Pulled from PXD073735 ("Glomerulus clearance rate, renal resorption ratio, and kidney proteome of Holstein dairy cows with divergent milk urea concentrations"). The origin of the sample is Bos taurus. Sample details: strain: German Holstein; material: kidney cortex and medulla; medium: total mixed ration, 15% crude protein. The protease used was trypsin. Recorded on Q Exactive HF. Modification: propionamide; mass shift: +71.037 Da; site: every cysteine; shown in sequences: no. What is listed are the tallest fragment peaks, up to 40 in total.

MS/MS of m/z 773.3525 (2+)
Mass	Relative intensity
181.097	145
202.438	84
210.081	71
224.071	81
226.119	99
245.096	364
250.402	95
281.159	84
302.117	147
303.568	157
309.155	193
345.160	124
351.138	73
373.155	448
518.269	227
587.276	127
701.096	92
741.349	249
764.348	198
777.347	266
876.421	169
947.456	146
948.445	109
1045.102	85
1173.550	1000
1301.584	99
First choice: M(ox)PGAPEAVSGDGAGASR
How sure: 90%
Molecular formula: C61H100N20O25S
Theoretical neutral mass: 1544.6889 Da
Error: +1.0 ppm
Share of listed intensity explained: 79%
Bond coverage: 7 of 16
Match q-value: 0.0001
Taxon: Bos taurus
Measured neutral mass: 1544.690 Da
Annotation: 181.097 [b2-CH4SO], 226.119 [int. PGA], 245.096 [b2], 302.117 [b3], 309.155 [b4-CH4SO], 345.160 [a4], 373.155 [b4], 518.269 [y6], 587.276 [y13++], 741.349 [p-CH4SO++], 764.348 [p-H2O++], 777.347 [y9], 876.421 [y10], 947.456 [y11], 1173.550 [y13]